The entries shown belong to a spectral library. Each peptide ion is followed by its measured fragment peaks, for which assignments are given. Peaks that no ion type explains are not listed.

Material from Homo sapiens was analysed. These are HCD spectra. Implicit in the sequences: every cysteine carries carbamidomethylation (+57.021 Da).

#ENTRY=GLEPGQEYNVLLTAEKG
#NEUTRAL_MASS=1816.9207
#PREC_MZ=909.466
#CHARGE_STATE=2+
# mz|abundance|label
143.118|18|a2
171.113|11|b2
204.134|8|y2
283.140|7|internal-PGQ
404.215|7|y4
412.182|17|internal-EPGQ
505.262|29|y5
618.347|17|y6
731.430|19|y7
751.385|20|y14-NH3^2+
759.895|100|y14^2+
1107.597|26|y10
1236.648|11|y11
1518.782|19|y14
$$$$
Estimated probability: 99%

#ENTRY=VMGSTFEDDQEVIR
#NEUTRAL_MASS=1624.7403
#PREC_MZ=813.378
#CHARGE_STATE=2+
# mz|abundance|label
120.081|39|immonium F
175.118|34|y1
203.121|100|a2
231.115|68|b2
288.137|12|b3
516.312|13|y4
644.372|19|y5
759.396|33|y6
874.426|49|y7
986.442|11|y8-NH3
1003.462|72|y8
1150.523|53|y9
1251.570|32|y10
1395.640|81|y12
$$$$
Estimated probability: 99%

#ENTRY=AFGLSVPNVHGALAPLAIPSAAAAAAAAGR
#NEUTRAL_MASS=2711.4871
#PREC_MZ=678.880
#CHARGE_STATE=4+
# mz|abundance|label
110.071|23|immonium H
115.087|6|internal-AA-CO
120.081|100|immonium F
143.081|7|internal-AA
143.118|8|internal-GL-CO
157.097|7|internal-PS-CO
157.133|29|internal-AL-CO
159.076|4|internal-SA
167.082|9|internal-PS-H2O
171.113|5|internal-GL
175.119|24|y1
183.149|23|internal-PL-CO
185.092|17|internal-PS
185.128|31|internal-AL
187.108|21|internal-SV
191.117|48|a2
201.123|17|internal-LS
211.144|29|internal-PL
212.103|5|internal-PN
219.112|29|b2
232.140|6|y2
238.118|25|internal-PSA-H2O
240.134|6|internal-GLS-H2O
256.128|8|internal-PSA
258.142|4|internal-GLS
276.134|49|b3
282.181|27|internal-LAP
303.178|15|y3
327.165|23|internal-PSAA
361.223|9|a4
374.213|21|y4
389.216|8|b4
398.204|6|internal-SVPN
445.250|25|y5
469.240|6|internal-PSAAAA
492.764|55|y12^2+
516.288|39|y6
549.312|5|y13^2+
587.327|39|y7
658.362|39|y8
729.394|25|y9
799.434|6|b17-H2O^2+
800.428|18|y10
887.462|16|y11
984.520|97|y12
1334.738|6|b14
$$$$
Estimated probability: 99%

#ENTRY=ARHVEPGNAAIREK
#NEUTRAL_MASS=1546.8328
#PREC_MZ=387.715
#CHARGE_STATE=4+
# mz|abundance|label
102.055|24|immonium E
110.071|7|immonium H
127.087|6|internal-PG-CO
129.102|24|y1-H2O
130.085|5|y1-NH3
147.113|5|y1
155.081|13|internal-PG
172.071|4|internal-GN
183.106|18|b3^2+
201.124|5|internal-VE-CO
211.119|4|b2-NH3
228.145|18|b2
229.118|3|internal-VE
232.640|13|b4^2+
269.124|26|internal-PGN
297.161|51|b5^2+
319.181|25|y9^3+
337.210|6|a3
340.163|9|internal-PGNA
344.210|6|y6^2+
345.689|8|b6^2+
348.178|4|b3-NH3
365.204|100|b3
374.198|20|b7^2+
383.208|3|p-H2O^4+
401.234|6|y7^2+
421.231|5|y8-NH3^2+
422.213|6|b8-H2O^2+
429.744|13|y8^2+
431.219|36|b8^2+
432.258|18|y3
436.276|10|a4
464.272|31|b4
466.740|12|b9^2+
469.755|14|y9-NH3^2+
478.268|54|y9^2+
528.314|7|y4-NH3
533.786|7|y10-H2O^2+
545.340|45|y4
565.321|9|a5
593.316|49|b5
599.351|5|y5-NH3
616.377|41|y5
687.414|20|y6
730.387|7|y13-NH3^2+
747.389|10|b7
801.453|14|y7
841.449|9|y8-NH3
858.481|36|y8
861.430|5|b8
$$$$
Estimated probability: 99%